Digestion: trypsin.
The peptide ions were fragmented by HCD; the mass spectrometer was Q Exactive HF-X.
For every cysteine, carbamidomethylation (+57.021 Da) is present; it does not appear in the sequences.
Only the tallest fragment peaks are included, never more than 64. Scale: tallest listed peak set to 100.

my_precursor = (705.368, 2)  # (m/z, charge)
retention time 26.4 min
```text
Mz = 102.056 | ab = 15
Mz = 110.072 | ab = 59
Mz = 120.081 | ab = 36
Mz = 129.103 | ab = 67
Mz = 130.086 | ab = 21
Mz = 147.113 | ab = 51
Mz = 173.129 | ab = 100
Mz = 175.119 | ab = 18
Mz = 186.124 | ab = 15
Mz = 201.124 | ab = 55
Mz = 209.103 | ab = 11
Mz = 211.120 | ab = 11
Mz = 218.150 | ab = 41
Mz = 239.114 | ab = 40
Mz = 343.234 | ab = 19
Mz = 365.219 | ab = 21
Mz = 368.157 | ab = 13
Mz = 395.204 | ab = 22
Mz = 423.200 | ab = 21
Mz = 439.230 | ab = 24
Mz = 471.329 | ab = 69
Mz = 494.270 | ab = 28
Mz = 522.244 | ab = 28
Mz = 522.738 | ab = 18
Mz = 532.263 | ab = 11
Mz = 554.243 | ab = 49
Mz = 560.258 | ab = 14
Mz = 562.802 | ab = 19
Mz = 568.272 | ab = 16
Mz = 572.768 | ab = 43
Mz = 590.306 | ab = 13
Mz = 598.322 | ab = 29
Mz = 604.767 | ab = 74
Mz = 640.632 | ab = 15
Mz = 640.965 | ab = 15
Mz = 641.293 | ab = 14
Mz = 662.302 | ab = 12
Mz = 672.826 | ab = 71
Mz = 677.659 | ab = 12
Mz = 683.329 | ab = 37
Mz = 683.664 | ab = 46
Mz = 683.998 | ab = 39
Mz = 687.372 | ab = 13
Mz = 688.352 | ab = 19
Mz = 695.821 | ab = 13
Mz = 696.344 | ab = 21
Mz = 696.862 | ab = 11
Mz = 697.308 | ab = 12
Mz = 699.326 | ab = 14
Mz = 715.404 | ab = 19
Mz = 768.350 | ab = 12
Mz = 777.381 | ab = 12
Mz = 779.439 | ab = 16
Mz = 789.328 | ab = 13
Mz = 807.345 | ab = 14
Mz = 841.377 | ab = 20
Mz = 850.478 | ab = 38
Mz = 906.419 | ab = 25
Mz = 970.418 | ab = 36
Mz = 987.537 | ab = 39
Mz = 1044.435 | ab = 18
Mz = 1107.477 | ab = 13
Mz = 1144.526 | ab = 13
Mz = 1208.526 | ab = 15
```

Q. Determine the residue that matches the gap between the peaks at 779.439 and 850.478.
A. The separation is 71.039, consistent with alanine (A) at residue mass 71.037.

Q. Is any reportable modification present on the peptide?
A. The answer is no.

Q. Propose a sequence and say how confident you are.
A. VDAHHAQVIYTR - 99%

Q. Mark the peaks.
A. {"110.072": "Imm-H", "987.537": "y8", "850.478": "y7", "598.322": "y10 2+", "494.270": "y8 2+", "439.230": "y3", "395.204": "a4", "423.200": "b4", "562.802": "y9 2+", "175.119": "y1", "779.439": "y6", "560.258": "b5", "696.862": "precursor-NH3 2+", "532.263": "a5"}
Probable co-eluting peptide: TVTHEEAM[+15.9949]EFAK, charge 2, m/z 704.82; its peaks: y1 147.113, b2 201.124, y2 218.150, y3 365.219, b5 568.272, y5 641.293, b7 768.350, y7 841.377, y8 970.418, b9 1044.435, y9 1107.477, y10 1208.526